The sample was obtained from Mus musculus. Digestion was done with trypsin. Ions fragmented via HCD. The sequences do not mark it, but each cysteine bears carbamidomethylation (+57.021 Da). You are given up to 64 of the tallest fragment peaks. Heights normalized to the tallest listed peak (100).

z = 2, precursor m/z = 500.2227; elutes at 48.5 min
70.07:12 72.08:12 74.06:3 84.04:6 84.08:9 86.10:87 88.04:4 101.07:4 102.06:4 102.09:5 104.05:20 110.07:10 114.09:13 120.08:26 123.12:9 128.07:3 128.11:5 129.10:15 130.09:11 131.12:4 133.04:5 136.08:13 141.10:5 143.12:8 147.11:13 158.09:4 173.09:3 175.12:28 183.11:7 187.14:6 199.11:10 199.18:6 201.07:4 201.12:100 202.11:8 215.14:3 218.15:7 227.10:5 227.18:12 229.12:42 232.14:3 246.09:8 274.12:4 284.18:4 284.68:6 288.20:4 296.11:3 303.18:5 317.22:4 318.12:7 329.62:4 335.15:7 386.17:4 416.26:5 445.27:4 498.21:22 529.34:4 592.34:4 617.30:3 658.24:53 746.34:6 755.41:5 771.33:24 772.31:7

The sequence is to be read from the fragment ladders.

The precursor has m/z 500.2227 and charge 2+, which gives a neutral mass of 998.431 Da.

For the y series, read from the C-terminus and start from water plus a proton (19.018):
y1 175.12: +156.10 = R
y2 335.15: +160.03 = C(+57.02)
y3 498.21: +163.06 = Y
y4 658.24: +160.03 = C(+57.02)
y5 771.33: +113.09 = L/I
Last y -> MH+ (whole peptide): 228.11 = a gap, perhaps D + L/I, or E + V, or M + P

Partial sequence: {228.11}LCYCR. L is written for L/I.

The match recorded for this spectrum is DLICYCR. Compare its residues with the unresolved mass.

228.11 Da is DL, whose residues add up to 228.111.
Whole peptide: calculated 998.431 Da, measured 998.431.

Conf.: almost certain
Peak annotations:
| m/z | ion |
|---|---|
| 86.10 | imm. L/I |
| 88.04 | a1 |
| 133.04 | imm. C(cam) |
| 136.08 | imm. Y |
| 158.09 | y1-NH3 |
| 175.12 | y1 |
| 199.18 | LI-CO internal |
| 201.12 | a2 |
| 227.18 | LI internal |
| 229.12 | b2 |
| 274.12 | IC internal |
| 318.12 | y2-NH3 |
| 329.62 | y4 2+ |
| 335.15 | y2 |
| 386.17 | y5 2+ |
| 498.21 | y3 |
| 658.24 | y4 |
| 771.33 | y5 |
Looks chimeric with: MNYFQVAK, charge 2, m/z 500.75; its peaks: y1 147.11, y2 218.15, b2 246.09, y3 317.22, y4 445.27, y5 592.34, y6 755.41